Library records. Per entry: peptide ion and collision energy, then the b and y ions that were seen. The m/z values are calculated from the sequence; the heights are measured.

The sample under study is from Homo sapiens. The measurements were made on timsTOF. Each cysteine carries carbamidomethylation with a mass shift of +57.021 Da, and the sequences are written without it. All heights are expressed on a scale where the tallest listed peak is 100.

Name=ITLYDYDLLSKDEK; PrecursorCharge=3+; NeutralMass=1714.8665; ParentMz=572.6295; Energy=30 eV
ProductMz | Height | label
215.139 | 53 | b2
276.155 | 23 | y2
391.182 | 22 | y3
474.256 | 10 | y8²⁺
519.277 | 21 | y4
606.309 | 21 | y5
606.313 | 24 | b5
613.301 | 95 | y10²⁺
694.833 | 100 | y11²⁺
719.393 | 19 | y6
751.375 | 68 | y12²⁺
801.898 | 33 | y13²⁺
832.477 | 21 | y7
884.404 | 25 | b7
947.504 | 25 | y8
1110.568 | 19 | y9
1110.572 | 19 | b9
1225.595 | 26 | y10
1388.658 | 21 | y11
//

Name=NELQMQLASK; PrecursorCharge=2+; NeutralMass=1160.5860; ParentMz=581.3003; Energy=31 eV
ProductMz | Height | label
234.145 | 52 | y2
244.093 | 26 | b2
305.182 | 34 | y3
357.177 | 21 | b3
418.266 | 28 | y4
485.235 | 19 | b4
546.325 | 84 | y5
616.276 | 28 | b5
677.365 | 54 | y6
805.424 | 100 | y7
918.508 | 76 | y8
928.456 | 41 | b8
1047.550 | 29 | y9
//

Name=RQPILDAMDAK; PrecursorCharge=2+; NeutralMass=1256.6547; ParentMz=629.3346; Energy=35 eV
ProductMz | Height | label
218.150 | 56 | y2
333.177 | 36 | y3
464.217 | 100 | y4
535.254 | 37 | y5
608.388 | 42 | b5
723.415 | 58 | b6
794.452 | 44 | b7
925.492 | 37 | b8
973.502 | 17 | y9
1040.519 | 27 | b9
1101.561 | 26 | y10
1111.556 | 33 | b10
//

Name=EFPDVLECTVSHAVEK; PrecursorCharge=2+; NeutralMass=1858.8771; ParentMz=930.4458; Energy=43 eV
ProductMz | Height | label
276.155 | 48 | y2
374.171 | 76 | b3
375.224 | 100 | y3
446.261 | 76 | y4
489.198 | 68 | b4
583.320 | 85 | y5
588.266 | 46 | b5
670.352 | 45 | y6
701.350 | 70 | b6
769.420 | 43 | y7
830.393 | 21 | b7
870.468 | 49 | y8
990.424 | 31 | b8
1030.499 | 36 | y9
1091.471 | 32 | b9
1159.541 | 90 | y10
1272.625 | 27 | y11
1277.572 | 40 | b11
1486.721 | 46 | y13
1583.773 | 31 | y14
1584.736 | 51 | b14
//

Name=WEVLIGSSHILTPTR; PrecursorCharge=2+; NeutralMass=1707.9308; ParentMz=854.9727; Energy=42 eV
ProductMz | Height | label
316.129 | 100 | b2
373.219 | 21 | y3
415.198 | 41 | b3
474.267 | 58 | y4
528.282 | 22 | b4
587.351 | 46 | y5
641.366 | 64 | b5
698.387 | 41 | b6
700.435 | 62 | y6
837.494 | 60 | y7
872.451 | 70 | b8
924.526 | 33 | y8
1009.510 | 43 | b9
1011.558 | 43 | y9
1068.580 | 45 | y10
1122.594 | 32 | b10
1181.664 | 58 | y11
1294.748 | 19 | y12
1336.726 | 26 | b12
1393.816 | 39 | y13
//

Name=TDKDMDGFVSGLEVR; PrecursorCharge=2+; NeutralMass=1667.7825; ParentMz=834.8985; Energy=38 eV
ProductMz | Height | label
274.187 | 62 | y2
403.230 | 48 | y3
573.336 | 45 | y5
591.244 | 39 | b5
660.367 | 100 | y6
706.271 | 55 | b6
759.436 | 62 | y7
763.293 | 54 | b7
906.504 | 54 | y8
910.361 | 28 | b8
963.526 | 22 | y9
1009.430 | 35 | b9
1078.553 | 40 | y10
1209.593 | 62 | y11
1266.567 | 30 | b12
1324.620 | 39 | y12
//

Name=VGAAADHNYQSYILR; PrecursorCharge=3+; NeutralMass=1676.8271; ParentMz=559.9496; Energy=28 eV
ProductMz | Height | label
401.287 | 16 | y3
564.350 | 21 | y4
651.382 | 54 | y5
690.339 | 18 | y11²⁺
725.857 | 32 | y12²⁺
761.376 | 33 | y13²⁺
779.441 | 20 | y6
789.887 | 100 | y14²⁺
1056.547 | 14 | y8
1193.606 | 13 | y9
//

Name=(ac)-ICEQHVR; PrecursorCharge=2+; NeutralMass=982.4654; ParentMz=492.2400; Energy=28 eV
ProductMz | Height | label
316.133 | 21 | b2
411.246 | 100 | y3
445.175 | 13 | b3
573.234 | 21 | b4
809.361 | 14 | b6
//

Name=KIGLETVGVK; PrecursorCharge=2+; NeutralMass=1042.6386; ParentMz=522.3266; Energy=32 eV
ProductMz | Height | label
303.203 | 32 | y3
402.271 | 50 | y4
503.319 | 50 | y5
541.334 | 90 | b5
632.361 | 25 | y6
642.382 | 20 | b6
745.445 | 39 | y7
798.472 | 41 | b8
802.467 | 100 | y8
897.540 | 33 | b9
915.551 | 24 | y9
//

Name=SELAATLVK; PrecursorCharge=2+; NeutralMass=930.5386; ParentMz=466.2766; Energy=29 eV
ProductMz | Height | label
217.082 | 46 | b2
246.181 | 52 | y2
330.166 | 54 | b3
472.240 | 96 | b5
573.288 | 23 | b6
602.387 | 59 | y6
686.372 | 100 | b7
785.440 | 34 | b8
//

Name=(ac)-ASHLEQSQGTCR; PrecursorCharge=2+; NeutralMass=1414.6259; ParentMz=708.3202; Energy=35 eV
ProductMz | Height | label
436.197 | 51 | y3
451.230 | 100 | b4
708.309 | 66 | y6
708.331 | 29 | b6
965.411 | 32 | y8
//

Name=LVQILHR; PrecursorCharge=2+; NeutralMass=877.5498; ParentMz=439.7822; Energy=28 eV
ProductMz | Height | label
312.178 | 14 | y2
341.218 | 21 | b3
425.262 | 20 | y3
454.302 | 10 | b4
538.346 | 22 | y4
666.405 | 100 | y5
765.473 | 13 | y6
//

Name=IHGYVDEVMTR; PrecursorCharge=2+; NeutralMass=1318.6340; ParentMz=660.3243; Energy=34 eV
ProductMz | Height | label
251.150 | 40 | b2
308.172 | 24 | b3
471.235 | 44 | b4
506.276 | 38 | y4
570.303 | 43 | b5
635.318 | 53 | y5
685.330 | 29 | b6
750.345 | 52 | y6
849.413 | 44 | y7
1012.477 | 13 | y8
1069.498 | 100 | y9
1206.557 | 22 | y10
//